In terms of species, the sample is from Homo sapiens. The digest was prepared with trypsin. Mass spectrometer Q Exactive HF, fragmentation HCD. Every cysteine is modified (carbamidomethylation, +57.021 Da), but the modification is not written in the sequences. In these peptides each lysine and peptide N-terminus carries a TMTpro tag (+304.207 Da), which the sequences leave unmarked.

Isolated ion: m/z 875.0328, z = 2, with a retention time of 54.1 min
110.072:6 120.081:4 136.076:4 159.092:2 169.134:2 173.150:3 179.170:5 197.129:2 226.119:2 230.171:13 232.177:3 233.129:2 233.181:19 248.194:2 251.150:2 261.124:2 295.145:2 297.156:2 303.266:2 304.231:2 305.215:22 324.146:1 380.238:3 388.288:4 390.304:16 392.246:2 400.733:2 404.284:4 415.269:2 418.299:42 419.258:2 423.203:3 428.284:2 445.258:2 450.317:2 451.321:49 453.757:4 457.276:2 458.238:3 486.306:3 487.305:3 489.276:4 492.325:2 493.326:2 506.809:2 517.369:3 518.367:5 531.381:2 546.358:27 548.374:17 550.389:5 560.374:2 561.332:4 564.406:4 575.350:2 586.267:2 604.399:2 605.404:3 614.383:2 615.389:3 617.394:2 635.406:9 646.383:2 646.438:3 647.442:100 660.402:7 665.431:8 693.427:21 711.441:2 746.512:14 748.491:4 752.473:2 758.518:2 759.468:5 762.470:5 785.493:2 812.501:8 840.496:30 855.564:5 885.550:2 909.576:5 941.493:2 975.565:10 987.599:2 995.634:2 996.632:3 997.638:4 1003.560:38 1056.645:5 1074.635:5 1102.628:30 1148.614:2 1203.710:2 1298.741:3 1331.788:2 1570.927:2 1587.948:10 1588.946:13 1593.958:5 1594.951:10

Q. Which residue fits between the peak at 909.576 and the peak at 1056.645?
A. The distance between the peaks is 147.069, which fits the residue mass of phenylalanine (F), 147.068.

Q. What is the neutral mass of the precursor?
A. 1748.051 Da; that is (m/z − 1.00728) times 2.

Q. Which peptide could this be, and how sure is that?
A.
  LQFFYVPVK (prob. 0.99)

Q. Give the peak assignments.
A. 647.442: y3 | 451.321: y1 | 418.299: b1 | 1003.560: b5 | 1102.628: b6 | 840.496: b4 | 546.358: b2 | 305.215: intact tag | 693.427: b3 | 390.304: a1 | 746.512: y4 | 975.565: a5 | 812.501: a4 | 665.431: a3 | 1074.635: a6 | 909.576: y5 | 518.367: a2 | 550.389: y2 | 1056.645: y6 | 120.081: immonium F | 136.076: immonium Y | 423.203: internal QFF | 1298.741: b8 | 586.267: internal QFFY | 1203.710: y7 | 295.145: internal FF | 169.134: internal VP-CO | 197.129: internal VP

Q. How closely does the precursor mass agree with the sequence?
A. Theory gives m/z 875.0334; the error is then -0.7 ppm.

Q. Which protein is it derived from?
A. Phosphoinositide 3-kinase regulatory subunit 5 (PIK3R5, Q8WYR1), residues 554 to 562.

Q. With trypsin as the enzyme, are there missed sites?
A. Count: 0.

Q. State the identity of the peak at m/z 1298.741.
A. Assignment for m/z 1298.741: b8, i.e. the first 8 residues (LQFFYVPV), charge 1+.